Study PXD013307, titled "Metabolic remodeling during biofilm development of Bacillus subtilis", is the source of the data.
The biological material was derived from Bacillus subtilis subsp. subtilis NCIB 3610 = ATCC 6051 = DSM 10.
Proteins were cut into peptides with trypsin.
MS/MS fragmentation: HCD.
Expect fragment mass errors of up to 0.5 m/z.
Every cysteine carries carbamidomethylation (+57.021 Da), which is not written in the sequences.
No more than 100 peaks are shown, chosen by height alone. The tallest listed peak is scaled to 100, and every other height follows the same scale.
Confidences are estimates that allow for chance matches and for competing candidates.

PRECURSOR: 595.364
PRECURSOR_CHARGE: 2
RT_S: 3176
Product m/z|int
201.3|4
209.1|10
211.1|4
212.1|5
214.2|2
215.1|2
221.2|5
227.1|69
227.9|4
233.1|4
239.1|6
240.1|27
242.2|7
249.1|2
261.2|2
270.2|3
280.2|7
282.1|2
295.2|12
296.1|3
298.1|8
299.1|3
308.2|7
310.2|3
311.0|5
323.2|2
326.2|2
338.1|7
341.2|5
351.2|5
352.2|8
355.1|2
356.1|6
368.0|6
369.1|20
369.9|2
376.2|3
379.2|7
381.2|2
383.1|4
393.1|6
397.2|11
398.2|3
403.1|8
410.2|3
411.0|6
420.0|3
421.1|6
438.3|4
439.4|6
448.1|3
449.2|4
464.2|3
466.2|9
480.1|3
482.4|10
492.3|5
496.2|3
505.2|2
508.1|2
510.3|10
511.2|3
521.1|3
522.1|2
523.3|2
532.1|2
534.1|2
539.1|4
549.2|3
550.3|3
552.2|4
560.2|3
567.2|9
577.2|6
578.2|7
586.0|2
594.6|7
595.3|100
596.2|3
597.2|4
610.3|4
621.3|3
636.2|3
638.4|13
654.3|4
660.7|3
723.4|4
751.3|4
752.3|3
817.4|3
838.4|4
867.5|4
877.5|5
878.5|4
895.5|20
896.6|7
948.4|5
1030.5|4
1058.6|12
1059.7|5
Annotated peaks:
295.2	y2
352.2	y3
552.2	y5
242.2	b2
438.3	b4
638.4	b6
895.5	b9
1058.6	b10
877.5	b9-H2O
214.2	a2
896.6	b9 M+1
1059.7	b10 M+1
Likeliest peptide: KIPVTVLSGYL
P(correct): 99%
Modifications: none; Chemical formula: C57H96N12O15; Monoisotopic mass: 1188.7118 Da; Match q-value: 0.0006; Organism: Bacillus subtilis; Neutral mass: 1188.713 Da